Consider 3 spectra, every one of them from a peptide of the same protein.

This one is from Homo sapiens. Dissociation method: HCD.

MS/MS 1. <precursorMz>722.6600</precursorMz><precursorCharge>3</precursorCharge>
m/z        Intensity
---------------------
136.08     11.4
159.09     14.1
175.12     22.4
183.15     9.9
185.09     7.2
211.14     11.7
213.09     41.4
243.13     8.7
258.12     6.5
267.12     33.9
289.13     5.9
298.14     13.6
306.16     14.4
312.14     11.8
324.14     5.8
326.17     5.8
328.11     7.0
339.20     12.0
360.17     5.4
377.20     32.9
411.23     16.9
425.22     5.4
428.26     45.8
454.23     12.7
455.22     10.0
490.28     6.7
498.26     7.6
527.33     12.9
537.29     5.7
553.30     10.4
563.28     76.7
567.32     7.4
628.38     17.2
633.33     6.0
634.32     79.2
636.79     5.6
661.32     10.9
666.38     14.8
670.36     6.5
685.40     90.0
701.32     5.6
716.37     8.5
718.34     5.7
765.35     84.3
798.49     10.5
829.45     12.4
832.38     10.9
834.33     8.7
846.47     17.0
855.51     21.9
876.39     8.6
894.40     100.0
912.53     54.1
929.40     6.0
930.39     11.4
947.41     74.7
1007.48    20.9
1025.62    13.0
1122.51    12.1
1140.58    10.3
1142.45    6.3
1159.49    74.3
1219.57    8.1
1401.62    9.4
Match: LPAESYGNDPDIEMAWAMR, 98%
What each peak is:
* 136.08 = imm. Y
* 159.09 = imm. W
* 175.12 = y1
* 183.15 = a2
* 185.09 = int DP-CO
* 211.14 = b2
* 213.09 = int DP
* 243.13 = int IE
* 258.12 = int AW
* 289.13 = y2-NH3
* 298.14 = int PAE
* 306.16 = y2
* 326.17 = int PDI
* 328.11 = int DPD
* 360.17 = y3-NH3
* 377.20 = y3
* 455.22 = int PDIE
* 498.26 = b5
* 563.28 = y4
* 634.32 = y5
* 661.32 = b6
* 718.34 = b7
* 765.35 = y6
* 832.38 = b8
* 876.39 = y7-H2O
* 894.40 = y7
* 929.40 = b9-H2O
* 930.39 = b9-NH3
* 947.41 = b9
* 1007.48 = y8
* 1122.51 = y9
* 1159.49 = b11
* 1219.57 = y10
* 1401.62 = b13

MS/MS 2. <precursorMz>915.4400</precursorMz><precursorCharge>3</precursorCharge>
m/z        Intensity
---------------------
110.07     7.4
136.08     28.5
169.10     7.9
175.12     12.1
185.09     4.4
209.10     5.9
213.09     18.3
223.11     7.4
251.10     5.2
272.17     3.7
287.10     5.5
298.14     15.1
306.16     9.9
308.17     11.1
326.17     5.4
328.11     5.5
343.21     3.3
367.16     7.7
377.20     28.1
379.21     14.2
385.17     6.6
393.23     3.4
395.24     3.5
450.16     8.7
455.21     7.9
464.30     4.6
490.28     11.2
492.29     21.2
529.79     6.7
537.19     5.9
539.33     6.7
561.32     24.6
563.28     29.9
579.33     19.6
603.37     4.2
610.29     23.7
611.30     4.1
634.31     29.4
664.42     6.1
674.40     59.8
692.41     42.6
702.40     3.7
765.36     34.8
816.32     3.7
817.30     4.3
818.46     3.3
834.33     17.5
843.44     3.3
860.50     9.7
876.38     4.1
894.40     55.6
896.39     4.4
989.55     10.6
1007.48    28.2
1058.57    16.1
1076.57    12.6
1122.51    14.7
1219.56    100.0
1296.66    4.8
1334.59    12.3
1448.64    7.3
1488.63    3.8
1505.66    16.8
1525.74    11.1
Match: VAHALSLPAESYGNDPDIEMAWAMR, 90%
What each peak is:
* 110.07 = imm. H
* 136.08 = imm. Y
* 169.10 = int PA
* 175.12 = y1
* 185.09 = int DP-CO
* 209.10 = int AH
* 213.09 = int DP
* 223.11 = int SY-CO
* 251.10 = int SY
* 287.10 = int GND
* 298.14 = int PAE
* 306.16 = y2
* 308.17 = b3
* 326.17 = int PDI
* 328.11 = int DPD
* 377.20 = y3
* 379.21 = b4
* 385.17 = int PAES
* 393.23 = int AHAL
* 395.24 = b8++
* 450.16 = int YGND
* 455.21 = int PDIE
* 464.30 = a5
* 492.29 = b5
* 529.79 = b11-H2O++
* 561.32 = b6-H2O
* 563.28 = y4
* 579.33 = b6
* 610.29 = y10++
* 634.31 = y5
* 664.42 = a7
* 674.40 = b7-H2O
* 692.41 = b7
* 765.36 = y6
* 860.50 = b9
* 894.40 = y7
* 989.55 = b10
* 1007.48 = y8
* 1058.57 = b11-H2O
* 1076.57 = b11
* 1122.51 = y9
* 1219.56 = y10
* 1296.66 = b13
* 1334.59 = y11
* 1448.64 = y12
* 1488.63 = y13-NH3
* 1505.66 = y13
* 1525.74 = b15

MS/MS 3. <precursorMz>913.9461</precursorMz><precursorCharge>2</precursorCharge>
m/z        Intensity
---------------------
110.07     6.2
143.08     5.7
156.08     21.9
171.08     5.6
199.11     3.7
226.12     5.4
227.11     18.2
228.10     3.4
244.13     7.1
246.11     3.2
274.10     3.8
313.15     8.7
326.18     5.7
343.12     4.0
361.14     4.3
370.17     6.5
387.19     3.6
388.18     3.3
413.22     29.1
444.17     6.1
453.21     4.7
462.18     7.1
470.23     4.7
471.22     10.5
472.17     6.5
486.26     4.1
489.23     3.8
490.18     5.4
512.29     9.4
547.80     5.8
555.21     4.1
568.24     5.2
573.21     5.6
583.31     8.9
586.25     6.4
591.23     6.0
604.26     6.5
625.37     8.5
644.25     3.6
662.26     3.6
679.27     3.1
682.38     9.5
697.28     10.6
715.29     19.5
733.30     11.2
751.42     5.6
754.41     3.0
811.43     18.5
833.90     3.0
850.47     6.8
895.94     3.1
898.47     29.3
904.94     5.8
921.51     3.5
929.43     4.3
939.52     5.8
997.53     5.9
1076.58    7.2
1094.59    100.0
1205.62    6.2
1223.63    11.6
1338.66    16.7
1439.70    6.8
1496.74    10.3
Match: AATSGTDEPVSGELVSVAH, 99%
What each peak is:
* 110.07 = imm. H
* 143.08 = b2
* 156.08 = y1
* 226.12 = b3-H2O
* 227.11 = y2
* 228.10 = int TSG-H2O
* 244.13 = b3
* 246.11 = int TSG
* 274.10 = int GTD
* 313.15 = b4-H2O
* 326.18 = y3
* 361.14 = int SGTD
* 370.17 = b5-H2O
* 387.19 = int SGEL
* 388.18 = b5
* 413.22 = y4
* 470.23 = int PVSGE
* 471.22 = b6-H2O
* 489.23 = b6
* 512.29 = y5
* 547.80 = y11++
* 583.31 = int PVSGEL
* 586.25 = b7-H2O
* 604.26 = b7
* 625.37 = y6
* 715.29 = b8-H2O
* 733.30 = b8
* 754.41 = y7
* 811.43 = y8
* 833.90 = y17-H2O++
* 898.47 = y9
* 904.94 = parent-H2O++
* 929.43 = b10
* 997.53 = y10
* 1076.58 = y11-H2O
* 1094.59 = y11
* 1205.62 = y12-H2O
* 1223.63 = y12
* 1338.66 = y13
* 1439.70 = y14
* 1496.74 = y15

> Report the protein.
Protein PBDC1 (PBDC1, Q9BVG4).

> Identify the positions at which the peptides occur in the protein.
AATSGTDEPVSGELVSVAH (2-20), VAHALSLPAESYGNDPDIEMAWAMR (18-42), LPAESYGNDPDIEMAWAMR (24-42).

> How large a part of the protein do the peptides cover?
A total of 41 of 233 residues (18%).